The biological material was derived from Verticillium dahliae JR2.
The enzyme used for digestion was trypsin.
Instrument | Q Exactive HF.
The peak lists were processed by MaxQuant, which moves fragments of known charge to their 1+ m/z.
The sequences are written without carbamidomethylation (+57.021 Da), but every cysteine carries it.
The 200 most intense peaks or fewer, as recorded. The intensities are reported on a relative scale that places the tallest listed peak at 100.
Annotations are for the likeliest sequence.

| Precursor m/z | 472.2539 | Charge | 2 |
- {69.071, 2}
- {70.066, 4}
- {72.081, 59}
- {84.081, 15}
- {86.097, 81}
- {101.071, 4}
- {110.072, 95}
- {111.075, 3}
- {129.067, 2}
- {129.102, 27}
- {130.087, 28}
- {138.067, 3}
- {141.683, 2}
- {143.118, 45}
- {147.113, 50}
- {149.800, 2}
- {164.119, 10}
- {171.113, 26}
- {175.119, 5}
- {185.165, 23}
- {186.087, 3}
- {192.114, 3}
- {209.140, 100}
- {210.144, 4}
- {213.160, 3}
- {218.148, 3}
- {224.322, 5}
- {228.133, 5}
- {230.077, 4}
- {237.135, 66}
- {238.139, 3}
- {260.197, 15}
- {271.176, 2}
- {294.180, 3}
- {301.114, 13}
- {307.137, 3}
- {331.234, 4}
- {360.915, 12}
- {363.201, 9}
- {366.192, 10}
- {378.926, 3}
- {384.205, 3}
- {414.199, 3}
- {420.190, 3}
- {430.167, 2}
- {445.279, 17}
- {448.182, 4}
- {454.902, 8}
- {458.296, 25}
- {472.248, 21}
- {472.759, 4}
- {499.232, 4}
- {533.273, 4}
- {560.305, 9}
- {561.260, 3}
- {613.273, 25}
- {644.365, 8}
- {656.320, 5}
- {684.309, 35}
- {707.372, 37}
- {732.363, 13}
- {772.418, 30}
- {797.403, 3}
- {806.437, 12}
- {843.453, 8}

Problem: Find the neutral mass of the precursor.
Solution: The calculation (m/z − 1.00728) × 2 returns 942.493 Da.

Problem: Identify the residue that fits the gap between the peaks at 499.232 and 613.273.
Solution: Difference 114.041, in line with asparagine (N) (residue mass 114.043).

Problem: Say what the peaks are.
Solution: y1 +K (147.113), y2 +I (260.197), y3 +A (331.234), y4 +N (445.279), y5 +N[Deamidated] (560.305), y6 +F (707.372), y7 +V (806.437), b2 +HV (237.135), b3 +F (384.205), b4 +N[Deamidated] (499.232), b5 +N (613.273), b5^2 (307.137), b6 +A (684.309), b7 +I (797.403), y1-18 (129.102), y1-17 (130.087), b3-18 (366.192), a2 (209.140), a6 (656.320), internal-NA (186.087), internal-N[Deamidated]N (230.077), internal-N[Deamidated]NA (301.114), internal-N[Deamidated]NAI (414.199), internal-FN[Deamidated]NA (448.182), immonium V (72.081), immonium K-17 (84.081), immonium L/I (86.097), immonium H (110.072), immonium H+i (111.075), a2+i (210.144), b2+i (238.139)

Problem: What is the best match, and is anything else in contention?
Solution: HVFN[Deamidated]NAIK
Reliability: near certain

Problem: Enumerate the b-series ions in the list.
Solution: b2, b3, b4, b5, b6 and b7.

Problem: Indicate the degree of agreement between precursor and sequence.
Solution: Using the theoretical m/z of 472.2534, one obtains an error of +1.0 ppm.

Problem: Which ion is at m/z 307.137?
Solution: Peak m/z 307.137 -> b5^2: the first 5 residues (HVFNN), charge 2+.